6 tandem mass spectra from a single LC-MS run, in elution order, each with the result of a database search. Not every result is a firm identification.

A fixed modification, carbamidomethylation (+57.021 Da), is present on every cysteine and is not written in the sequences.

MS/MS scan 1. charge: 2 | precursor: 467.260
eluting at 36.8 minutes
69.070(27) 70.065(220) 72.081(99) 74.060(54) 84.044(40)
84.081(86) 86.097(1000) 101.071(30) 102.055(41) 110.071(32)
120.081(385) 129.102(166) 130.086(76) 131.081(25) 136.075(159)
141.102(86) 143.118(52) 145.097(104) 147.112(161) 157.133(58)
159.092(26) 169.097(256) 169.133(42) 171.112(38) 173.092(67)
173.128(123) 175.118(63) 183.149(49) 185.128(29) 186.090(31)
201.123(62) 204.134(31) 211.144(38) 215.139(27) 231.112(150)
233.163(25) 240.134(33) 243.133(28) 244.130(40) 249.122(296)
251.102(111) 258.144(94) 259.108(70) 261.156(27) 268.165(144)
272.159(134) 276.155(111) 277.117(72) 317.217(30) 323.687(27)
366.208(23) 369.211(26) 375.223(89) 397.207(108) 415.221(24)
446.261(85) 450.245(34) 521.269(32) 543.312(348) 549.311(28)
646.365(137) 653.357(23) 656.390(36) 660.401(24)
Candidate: unidentified

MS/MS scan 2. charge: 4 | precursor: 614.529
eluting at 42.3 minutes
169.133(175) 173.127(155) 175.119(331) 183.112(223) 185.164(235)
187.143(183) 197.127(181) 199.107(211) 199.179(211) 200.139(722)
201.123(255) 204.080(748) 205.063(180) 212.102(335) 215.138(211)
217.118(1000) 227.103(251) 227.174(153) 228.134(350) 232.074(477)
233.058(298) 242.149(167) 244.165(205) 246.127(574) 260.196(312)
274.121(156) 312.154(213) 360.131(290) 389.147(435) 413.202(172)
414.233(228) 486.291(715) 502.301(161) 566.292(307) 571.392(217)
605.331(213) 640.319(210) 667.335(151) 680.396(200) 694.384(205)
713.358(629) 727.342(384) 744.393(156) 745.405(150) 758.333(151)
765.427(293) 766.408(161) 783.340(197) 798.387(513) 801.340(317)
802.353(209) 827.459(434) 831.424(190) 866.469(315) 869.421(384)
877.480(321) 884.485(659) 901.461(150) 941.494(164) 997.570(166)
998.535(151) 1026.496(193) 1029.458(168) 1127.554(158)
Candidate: CAQPWNHGETFTCTAAHPELK (90%)
Peak labels:
169.133(175) [?] 173.127(155) [?] 175.119(331) [?] 183.112(223) [?] 185.164(235) [?]
187.143(183) [?] 197.127(181) [?] 199.107(211) [?] 199.179(211) [?] 200.139(722) [?]
201.123(255) [?] 204.080(748) [a2] 205.063(180) [?] 212.102(335) [?] 215.138(211) [?]
217.118(1000) [?] 227.103(251) [?] 227.174(153) [?] 228.134(350) [?] 232.074(477) [b2]
233.058(298) [?] 242.149(167) [?] 244.165(205) [?] 246.127(574) [?] 260.196(312) [y2]
274.121(156) [?] 312.154(213) [?] 360.131(290) [b3] 389.147(435) [?] 413.202(172) [?]
414.233(228) [?] 486.291(715) [y4] 502.301(161) [?] 566.292(307) [?] 571.392(217) [?]
605.331(213) [y5-H2O] 640.319(210) [?] 667.335(151) [?] 680.396(200) [?] 694.384(205) [y6]
713.358(629) [?] 727.342(384) [?] 744.393(156) [?] 745.405(150) [?] 758.333(151) [?]
765.427(293) [y7] 766.408(161) [?] 783.340(197) [?] 798.387(513) [?] 801.340(317) [?]
802.353(209) [?] 827.459(434) [?] 831.424(190) [?] 866.469(315) [y8] 869.421(384) [?]
877.480(321) [?] 884.485(659) [?] 901.461(150) [?] 941.494(164) [?] 997.570(166) [?]
998.535(151) [?] 1026.496(193) [y9] 1029.458(168) [?] 1127.554(158) [y10]

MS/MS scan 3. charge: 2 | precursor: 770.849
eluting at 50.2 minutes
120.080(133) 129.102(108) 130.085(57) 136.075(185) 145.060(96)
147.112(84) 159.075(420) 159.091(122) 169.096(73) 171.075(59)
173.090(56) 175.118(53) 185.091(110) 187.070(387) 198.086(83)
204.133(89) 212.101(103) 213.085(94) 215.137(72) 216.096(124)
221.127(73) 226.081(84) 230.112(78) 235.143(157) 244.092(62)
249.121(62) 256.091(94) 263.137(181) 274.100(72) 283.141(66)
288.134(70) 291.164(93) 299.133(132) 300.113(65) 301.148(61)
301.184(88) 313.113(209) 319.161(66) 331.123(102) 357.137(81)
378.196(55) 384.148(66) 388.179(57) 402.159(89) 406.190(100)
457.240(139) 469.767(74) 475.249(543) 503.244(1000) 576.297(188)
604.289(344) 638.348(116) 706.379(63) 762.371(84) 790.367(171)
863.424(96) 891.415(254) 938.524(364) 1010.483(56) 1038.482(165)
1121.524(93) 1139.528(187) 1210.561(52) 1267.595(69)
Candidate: DASGATFTWTPSS(+27.99)GK (35%); alternatively DASGATFTWT(+27.99)PSSGK (25%); alternatively DASGATFTWTPS(+27.99)SGK (25%); alternatively DASGATFT(+27.99)WTPSSGK (5%)
Peak labels (top candidate):
120.080(133) [Imm-F] 129.102(108) [y1-H2O] 130.085(57) [y1-NH3] 136.075(185) [?] 145.060(96) [internal SG]
147.112(84) [y1] 159.075(420) [a2] 159.091(122) [Imm-W] 169.096(73) [?] 171.075(59) [?]
173.090(56) [internal AT] 175.118(53) [?] 185.091(110) [internal PS] 187.070(387) [b2] 198.086(83) [internal ASG-H2O]
204.133(89) [y2] 212.101(103) [internal GAT-H2O] 213.085(94) [?] 215.137(72) [?] 216.096(124) [internal ASG]
221.127(73) [internal TF-CO] 226.081(84) [?] 230.112(78) [internal GAT] 235.143(157) [?] 244.092(62) [?]
249.121(62) [internal TF] 256.091(94) [b3-H2O] 263.137(181) [?] 274.100(72) [b3] 283.141(66) [?]
288.134(70) [internal TW] 291.164(93) [?] 299.133(132) [?] 300.113(65) [?] 301.148(61) [y3-H2O]
301.184(88) [?] 313.113(209) [b4-H2O] 319.161(66) [y3] 331.123(102) [b4] 357.137(81) [internal PSS(+27.99)G]
378.196(55) [?] 384.148(66) [b5-H2O] 388.179(57) [y4-H2O] 402.159(89) [b5] 406.190(100) [y4]
457.240(139) [?] 469.767(74) [?] 475.249(543) [?] 503.244(1000) [y5] 576.297(188) [?]
604.289(344) [y6] 638.348(116) [?] 706.379(63) [?] 762.371(84) [?] 790.367(171) [y7]
863.424(96) [?] 891.415(254) [y8] 938.524(364) [?] 1010.483(56) [?] 1038.482(165) [y9]
1121.524(93) [y10-H2O] 1139.528(187) [y10] 1210.561(52) [y11] 1267.595(69) [y12]

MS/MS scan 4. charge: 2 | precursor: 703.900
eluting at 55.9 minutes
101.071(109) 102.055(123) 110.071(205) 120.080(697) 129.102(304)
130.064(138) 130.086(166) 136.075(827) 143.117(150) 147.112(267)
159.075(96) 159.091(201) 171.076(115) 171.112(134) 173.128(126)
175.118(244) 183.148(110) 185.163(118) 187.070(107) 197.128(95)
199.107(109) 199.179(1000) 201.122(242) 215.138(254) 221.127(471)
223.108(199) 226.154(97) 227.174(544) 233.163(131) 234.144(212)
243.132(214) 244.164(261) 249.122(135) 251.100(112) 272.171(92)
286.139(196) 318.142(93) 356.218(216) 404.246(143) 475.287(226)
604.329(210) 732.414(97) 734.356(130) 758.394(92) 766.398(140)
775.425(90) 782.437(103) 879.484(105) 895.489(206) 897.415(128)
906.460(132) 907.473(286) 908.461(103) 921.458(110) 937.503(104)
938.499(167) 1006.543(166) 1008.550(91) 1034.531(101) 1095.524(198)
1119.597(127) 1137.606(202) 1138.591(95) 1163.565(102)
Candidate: LIELYK(+43.01)EAGISK (90%)
Peak labels:
101.071(109) [?] 102.055(123) [Imm-E] 110.071(205) [?] 120.080(697) [?] 129.102(304) [y1-H2O]
130.064(138) [?] 130.086(166) [y1-NH3] 136.075(827) [Imm-Y] 143.117(150) [?] 147.112(267) [y1]
159.075(96) [?] 159.091(201) [?] 171.076(115) [?] 171.112(134) [?] 173.128(126) [?]
175.118(244) [?] 183.148(110) [?] 185.163(118) [?] 187.070(107) [?] 197.128(95) [?]
199.107(109) [?] 199.179(1000) [a2] 201.122(242) [?] 215.138(254) [?] 221.127(471) [?]
223.108(199) [?] 226.154(97) [?] 227.174(544) [b2] 233.163(131) [?] 234.144(212) [y2]
243.132(214) [?] 244.164(261) [?] 249.122(135) [?] 251.100(112) [?] 272.171(92) [?]
286.139(196) [?] 318.142(93) [?] 356.218(216) [b3] 404.246(143) [y4] 475.287(226) [y5]
604.329(210) [y6] 732.414(97) [?] 734.356(130) [?] 758.394(92) [y7-NH3] 766.398(140) [?]
775.425(90) [y7] 782.437(103) [?] 879.484(105) [?] 895.489(206) [?] 897.415(128) [?]
906.460(132) [?] 907.473(286) [?] 908.461(103) [?] 921.458(110) [y8-NH3] 937.503(104) [?]
938.499(167) [y8] 1006.543(166) [?] 1008.550(91) [?] 1034.531(101) [y9-NH3] 1095.524(198) [?]
1119.597(127) [?] 1137.606(202) [?] 1138.591(95) [?] 1163.565(102) [?]

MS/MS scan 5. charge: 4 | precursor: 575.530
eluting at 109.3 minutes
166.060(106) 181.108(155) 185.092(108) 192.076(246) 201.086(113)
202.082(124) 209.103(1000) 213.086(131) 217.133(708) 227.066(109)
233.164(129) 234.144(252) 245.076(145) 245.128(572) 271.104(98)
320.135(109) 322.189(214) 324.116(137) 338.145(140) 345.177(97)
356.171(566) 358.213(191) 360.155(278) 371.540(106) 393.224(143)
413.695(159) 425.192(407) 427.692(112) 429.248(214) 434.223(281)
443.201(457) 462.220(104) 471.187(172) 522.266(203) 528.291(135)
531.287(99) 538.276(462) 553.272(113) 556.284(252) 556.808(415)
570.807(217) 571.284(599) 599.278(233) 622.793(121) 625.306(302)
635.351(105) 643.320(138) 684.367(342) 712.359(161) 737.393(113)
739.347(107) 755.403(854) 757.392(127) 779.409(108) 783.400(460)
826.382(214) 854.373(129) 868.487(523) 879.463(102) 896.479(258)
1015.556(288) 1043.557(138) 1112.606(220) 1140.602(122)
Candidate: AHFSISNS(+27.99)AEDPFIAIHAESK (80%)
Peak labels:
166.060(106) [?] 181.108(155) [a2] 185.092(108) [internal DP-CO] 192.076(246) [?] 201.086(113) [internal AE]
202.082(124) [internal SN] 209.103(1000) [b2] 213.086(131) [internal DP] 217.133(708) [internal PF-CO] 227.066(109) [internal ED-H2O]
233.164(129) [?] 234.144(252) [y2] 245.076(145) [internal ED] 245.128(572) [internal PF] 271.104(98) [?]
320.135(109) [internal HAE-H2O] 322.189(214) [internal AIH] 324.116(137) [?] 338.145(140) [internal HAE] 345.177(97) [y3-H2O]
356.171(566) [b3] 358.213(191) [internal PFI] 360.155(278) [internal DPF] 371.540(106) [y10³⁺] 393.224(143) [internal AIHA]
413.695(159) [?] 425.192(407) [b4-H2O] 427.692(112) [b8-H2O²⁺] 429.248(214) [internal PFIA] 434.223(281) [y4]
443.201(457) [b4] 462.220(104) [?] 471.187(172) [?] 522.266(203) [?] 528.291(135) [a5]
531.287(99) [?] 538.276(462) [b5-H2O] 553.272(113) [y5-H2O] 556.284(252) [b5] 556.808(415) [y10²⁺]
570.807(217) [?] 571.284(599) [y5] 599.278(233) [?] 622.793(121) [?] 625.306(302) [b6-H2O]
635.351(105) [?] 643.320(138) [b6] 684.367(342) [y6] 712.359(161) [?] 737.393(113) [y7-H2O]
739.347(107) [b7-H2O] 755.403(854) [y7] 757.392(127) [?] 779.409(108) [?] 783.400(460) [?]
826.382(214) [?] 854.373(129) [b8-H2O] 868.487(523) [y8] 879.463(102) [?] 896.479(258) [?]
1015.556(288) [y9] 1043.557(138) [?] 1112.606(220) [y10] 1140.602(122) [?]

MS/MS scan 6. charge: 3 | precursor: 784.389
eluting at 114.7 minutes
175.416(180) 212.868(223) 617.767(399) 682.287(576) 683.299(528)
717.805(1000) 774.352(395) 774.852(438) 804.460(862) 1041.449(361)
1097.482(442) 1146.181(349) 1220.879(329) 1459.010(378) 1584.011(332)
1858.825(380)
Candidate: KGETFSCMVGHEALPLAFTQK (80%)
Peak labels:
175.416(180) [?] 212.868(223) [?] 617.767(399) [b11²⁺] 682.287(576) [b12²⁺] 683.299(528) [?]
717.805(1000) [b13²⁺] 774.352(395) [b14²⁺] 774.852(438) [b14²⁺ isotope] 804.460(862) [y7] 1041.449(361) [?]
1097.482(442) [b10] 1146.181(349) [?] 1220.879(329) [?] 1459.010(378) [?] 1584.011(332) [?]
1858.825(380) [?]

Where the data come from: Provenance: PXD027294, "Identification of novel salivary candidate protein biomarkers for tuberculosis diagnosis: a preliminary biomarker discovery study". In terms of species, the sample is from Homo sapiens. Saliva from people presenting with symptoms suggestive of tuberculosis was profiled by label-free shotgun proteomics to find candidate diagnostic protein biomarkers. Eleven confirmed TB cases were age-matched with eleven patients with other respiratory diseases, and pooled TB and non-TB samples were also run. Sample details: material: saliva. The digest was prepared with trypsin. The mass spectrometer used was Q Exactive, with HCD as the fragmentation method.